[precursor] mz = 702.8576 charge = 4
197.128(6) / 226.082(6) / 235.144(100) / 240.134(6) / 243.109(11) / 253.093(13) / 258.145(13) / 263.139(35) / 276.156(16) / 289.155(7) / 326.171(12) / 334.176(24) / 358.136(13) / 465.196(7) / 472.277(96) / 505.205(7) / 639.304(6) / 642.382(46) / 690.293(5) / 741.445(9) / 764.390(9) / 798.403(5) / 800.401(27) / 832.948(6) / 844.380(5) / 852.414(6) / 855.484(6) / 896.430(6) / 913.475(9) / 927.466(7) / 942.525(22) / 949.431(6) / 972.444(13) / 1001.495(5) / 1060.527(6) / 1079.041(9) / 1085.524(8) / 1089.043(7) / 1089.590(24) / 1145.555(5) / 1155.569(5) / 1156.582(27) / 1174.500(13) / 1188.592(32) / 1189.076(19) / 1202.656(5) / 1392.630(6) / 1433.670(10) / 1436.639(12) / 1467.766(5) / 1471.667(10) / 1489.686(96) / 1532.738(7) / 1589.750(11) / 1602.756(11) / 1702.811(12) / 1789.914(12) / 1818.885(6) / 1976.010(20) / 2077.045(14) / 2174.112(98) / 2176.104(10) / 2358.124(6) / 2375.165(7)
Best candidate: AVYVSDPTWANHHQIFSNVGLPVEK
Probability: 99%
Other possibilities: n/a
Mods: none
Formula: C129H190N34O37
Theoretical neutral mass: 2807.4031 Da
Error: -0.6 ppm
Share of listed intensity explained: 57%
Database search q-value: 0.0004
Neutral mass: 2807.401 Da
Order not shown by the fragments: A1-Y3, S5-D6, A10-I15, G20-L21, P22-V23, E24-K25
Fragment matches: int. PV = 197.128, int. VY-CO = 235.144, y2-H2O = 258.145, int. VY = 263.139, y2 = 276.156, int. PVE = 326.171, b3 = 334.176, int. YVSD = 465.196, y4 = 472.277, y6 = 642.382, y7 = 741.445, y8 = 855.484, y9 = 942.525, y19-NH3 2+ = 1079.041, y10 = 1089.590, y21 2+ = 1188.592, b15-NH3 = 1702.811, y16 = 1789.914, y17 = 1976.010, y18 = 2077.045, y19 = 2174.112, y21-H2O = 2358.124

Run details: Origin (species): Verticillium dahliae JR2. Conditions of this sample: strain: JR2; material: mycelium; medium: simulated xylem medium; time: 2 days; extract: GFP pull-down eluate. Protein digestion was performed with trypsin. Instrument of acquisition: Q Exactive HF. Fragment m/z values are singly charged equivalents where a charge could be assigned, and as recorded otherwise.